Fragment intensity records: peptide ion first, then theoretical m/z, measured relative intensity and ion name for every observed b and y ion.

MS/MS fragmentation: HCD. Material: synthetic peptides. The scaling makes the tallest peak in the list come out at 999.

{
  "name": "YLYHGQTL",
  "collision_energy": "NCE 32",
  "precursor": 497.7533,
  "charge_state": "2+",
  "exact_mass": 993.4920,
  "ms2": [
  {"mass": 132.102, "rel": 999, "ion": "y1"},
  {"mass": 233.150, "rel": 960, "ion": "y2"},
  {"mass": 277.155, "rel": 500, "ion": "b2"},
  {"mass": 289.142, "rel": 9, "ion": "b4^2+"},
  {"mass": 317.653, "rel": 13, "ion": "b5^2+"},
  {"mass": 359.680, "rel": 45, "ion": "y6^2+"},
  {"mass": 361.208, "rel": 22, "ion": "y3"},
  {"mass": 381.682, "rel": 82, "ion": "b6^2+"},
  {"mass": 416.222, "rel": 19, "ion": "y7^2+"},
  {"mass": 432.206, "rel": 57, "ion": "b7^2+"},
  {"mass": 440.218, "rel": 24, "ion": "b3"},
  {"mass": 555.289, "rel": 260, "ion": "y5"},
  {"mass": 577.277, "rel": 214, "ion": "b4"},
  {"mass": 634.298, "rel": 213, "ion": "b5"},
  {"mass": 718.352, "rel": 535, "ion": "y6"},
  {"mass": 762.357, "rel": 558, "ion": "b6"},
  {"mass": 831.436, "rel": 212, "ion": "y7"},
  {"mass": 863.405, "rel": 226, "ion": "b7"}
]
}

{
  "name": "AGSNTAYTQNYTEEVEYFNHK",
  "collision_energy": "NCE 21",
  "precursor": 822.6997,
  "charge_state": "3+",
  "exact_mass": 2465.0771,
  "ms2": [
  {"mass": 147.113, "rel": 108, "ion": "y1"},
  {"mass": 330.141, "rel": 80, "ion": "b4"},
  {"mass": 431.188, "rel": 147, "ion": "b5"},
  {"mass": 502.226, "rel": 222, "ion": "b6"},
  {"mass": 665.289, "rel": 113, "ion": "b7"},
  {"mass": 708.346, "rel": 126, "ion": "y5"},
  {"mass": 766.337, "rel": 116, "ion": "b8"},
  {"mass": 837.389, "rel": 214, "ion": "y6"},
  {"mass": 850.881, "rel": 268, "ion": "y13^2+"},
  {"mass": 901.405, "rel": 707, "ion": "y14^2+"},
  {"mass": 936.457, "rel": 110, "ion": "y7"},
  {"mass": 982.937, "rel": 999, "ion": "y15^2+"},
  {"mass": 1018.455, "rel": 787, "ion": "y16^2+"},
  {"mass": 1068.979, "rel": 323, "ion": "y17^2+"},
  {"mass": 1126.000, "rel": 119, "ion": "y18^2+"}
]
}

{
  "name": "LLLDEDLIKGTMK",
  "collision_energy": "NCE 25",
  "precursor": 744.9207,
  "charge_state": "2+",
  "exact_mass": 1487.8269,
  "ms2": [
  {"mass": 147.113, "rel": 91, "ion": "y1"},
  {"mass": 227.175, "rel": 526, "ion": "b2"},
  {"mass": 278.153, "rel": 25, "ion": "y2"},
  {"mass": 340.259, "rel": 44, "ion": "b3"},
  {"mass": 436.222, "rel": 161, "ion": "y4"},
  {"mass": 455.286, "rel": 92, "ion": "b4"},
  {"mass": 564.317, "rel": 144, "ion": "y5"},
  {"mass": 575.295, "rel": 141, "ion": "y10^2+"},
  {"mass": 584.329, "rel": 37, "ion": "b5"},
  {"mass": 631.837, "rel": 999, "ion": "y11^2+"},
  {"mass": 677.401, "rel": 102, "ion": "y6"},
  {"mass": 688.379, "rel": 263, "ion": "y12^2+"},
  {"mass": 699.356, "rel": 145, "ion": "b6"},
  {"mass": 790.486, "rel": 151, "ion": "y7"},
  {"mass": 812.440, "rel": 130, "ion": "b7"},
  {"mass": 905.512, "rel": 118, "ion": "y8"},
  {"mass": 925.524, "rel": 52, "ion": "b8"},
  {"mass": 1034.555, "rel": 177, "ion": "y9"},
  {"mass": 1149.582, "rel": 448, "ion": "y10"},
  {"mass": 1211.688, "rel": 44, "ion": "b11"},
  {"mass": 1262.666, "rel": 403, "ion": "y11"},
  {"mass": 1342.729, "rel": 45, "ion": "b12"}
]
}

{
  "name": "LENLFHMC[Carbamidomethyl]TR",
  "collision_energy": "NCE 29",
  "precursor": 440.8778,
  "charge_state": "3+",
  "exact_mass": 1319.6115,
  "ms2": [
  {"mass": 175.119, "rel": 176, "ion": "y1"},
  {"mass": 243.134, "rel": 215, "ion": "b2"},
  {"mass": 276.167, "rel": 61, "ion": "y2"},
  {"mass": 352.652, "rel": 596, "ion": "y5^2+"},
  {"mass": 357.177, "rel": 162, "ion": "b3"},
  {"mass": 426.186, "rel": 402, "ion": "y6^2+"},
  {"mass": 436.197, "rel": 275, "ion": "y3"},
  {"mass": 482.728, "rel": 187, "ion": "y7^2+"},
  {"mass": 523.233, "rel": 69, "ion": "b8^2+"},
  {"mass": 539.750, "rel": 433, "ion": "y8^2+"},
  {"mass": 567.238, "rel": 821, "ion": "y4"},
  {"mass": 604.271, "rel": 487, "ion": "y9^2+"},
  {"mass": 704.297, "rel": 999, "ion": "y5"},
  {"mass": 851.365, "rel": 692, "ion": "y6"},
  {"mass": 964.449, "rel": 103, "ion": "y7"}
]
}

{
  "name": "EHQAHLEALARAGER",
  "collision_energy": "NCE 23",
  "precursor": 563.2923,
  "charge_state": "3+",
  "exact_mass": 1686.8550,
  "ms2": [
  {"mass": 175.119, "rel": 79, "ion": "y1"},
  {"mass": 267.109, "rel": 314, "ion": "b2"},
  {"mass": 395.167, "rel": 74, "ion": "b3"},
  {"mass": 422.243, "rel": 91, "ion": "y8^2+"},
  {"mass": 466.204, "rel": 51, "ion": "b4"},
  {"mass": 486.765, "rel": 36, "ion": "y9^2+"},
  {"mass": 543.307, "rel": 77, "ion": "y10^2+"},
  {"mass": 611.836, "rel": 242, "ion": "y11^2+"},
  {"mass": 647.355, "rel": 430, "ion": "y12^2+"},
  {"mass": 711.384, "rel": 999, "ion": "y13^2+"},
  {"mass": 757.379, "rel": 88, "ion": "b14^2+"},
  {"mass": 845.390, "rel": 41, "ion": "b7"}
]
}